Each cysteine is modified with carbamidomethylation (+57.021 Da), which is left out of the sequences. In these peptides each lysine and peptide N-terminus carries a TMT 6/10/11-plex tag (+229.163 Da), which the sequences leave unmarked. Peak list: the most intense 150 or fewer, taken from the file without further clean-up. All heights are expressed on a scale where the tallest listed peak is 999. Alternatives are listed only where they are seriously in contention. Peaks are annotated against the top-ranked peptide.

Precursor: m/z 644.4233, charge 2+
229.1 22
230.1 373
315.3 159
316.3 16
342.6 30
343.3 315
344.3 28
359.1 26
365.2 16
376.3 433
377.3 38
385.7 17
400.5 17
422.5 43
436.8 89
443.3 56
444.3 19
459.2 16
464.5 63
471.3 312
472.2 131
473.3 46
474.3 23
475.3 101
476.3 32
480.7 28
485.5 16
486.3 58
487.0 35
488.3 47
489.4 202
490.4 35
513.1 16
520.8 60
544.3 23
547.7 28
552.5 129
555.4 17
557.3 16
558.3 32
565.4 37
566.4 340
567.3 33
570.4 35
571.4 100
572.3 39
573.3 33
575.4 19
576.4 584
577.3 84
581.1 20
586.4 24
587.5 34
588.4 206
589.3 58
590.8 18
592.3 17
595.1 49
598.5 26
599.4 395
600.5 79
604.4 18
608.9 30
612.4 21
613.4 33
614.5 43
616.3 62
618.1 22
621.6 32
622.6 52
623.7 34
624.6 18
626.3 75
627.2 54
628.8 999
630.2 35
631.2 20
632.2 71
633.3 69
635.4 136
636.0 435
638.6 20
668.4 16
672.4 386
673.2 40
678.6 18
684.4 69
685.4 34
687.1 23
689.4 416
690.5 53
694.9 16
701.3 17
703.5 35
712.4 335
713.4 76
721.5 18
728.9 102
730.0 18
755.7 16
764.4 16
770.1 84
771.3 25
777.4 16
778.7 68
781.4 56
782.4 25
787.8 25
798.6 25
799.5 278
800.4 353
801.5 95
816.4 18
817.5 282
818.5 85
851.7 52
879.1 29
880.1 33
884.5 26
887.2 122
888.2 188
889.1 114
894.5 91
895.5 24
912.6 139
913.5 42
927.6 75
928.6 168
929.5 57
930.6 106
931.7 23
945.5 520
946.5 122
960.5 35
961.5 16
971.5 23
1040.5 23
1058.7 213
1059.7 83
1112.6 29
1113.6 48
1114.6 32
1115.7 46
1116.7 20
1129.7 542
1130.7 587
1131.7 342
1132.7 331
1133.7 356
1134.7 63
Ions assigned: y1 at 376.3, y2 at 489.4, y3 at 576.4, y4 at 689.4, y5 at 817.5, y6 at 945.5, b1 at 343.3, b2 at 471.3, b3 at 599.4, b4 at 712.4, b5 at 799.5, b6 at 912.6, y6-H2O at 927.6, y6-NH3 at 928.6, b5-H2O at 781.4, b6-H2O at 894.5, a1 at 315.3, a2 at 443.3, a3 at 571.4, precursor-H2O²⁺ at 635.4, y1 iso1 at 377.3, b2 iso1 at 472.2, y2 iso1 at 490.4, y3 iso1 at 577.3, b3 iso1 at 600.5, y4 iso1 at 690.5, b4 iso1 at 713.4, y5 iso1 at 818.5, b6 iso1 at 913.5, y6-NH3 iso1 at 929.5, y6 iso1 at 946.5
Peptide call: LQQLSLK [99%]
Molecular formula: C53[13C]8H108N12[15N]2O15
Calculated monoisotopic mass: 1286.8328 Da
Bond coverage: 6 of 6
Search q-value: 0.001
Source protein: EMILIN-1 (Emilin1, Q99K41)
Species: Mus musculus
Precursor neutral mass: 1286.832 Da

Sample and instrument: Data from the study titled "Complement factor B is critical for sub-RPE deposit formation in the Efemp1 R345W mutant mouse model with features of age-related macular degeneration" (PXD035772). The sample material stems from Mus musculus. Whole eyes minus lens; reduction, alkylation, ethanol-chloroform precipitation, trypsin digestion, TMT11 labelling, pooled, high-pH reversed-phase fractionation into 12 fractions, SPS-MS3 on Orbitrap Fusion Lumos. Protein digestion was performed with trypsin. Data were collected with CID fragmentation on Orbitrap Fusion Lumos. Fragment masses are of low resolution, good to about 0.5 m/z.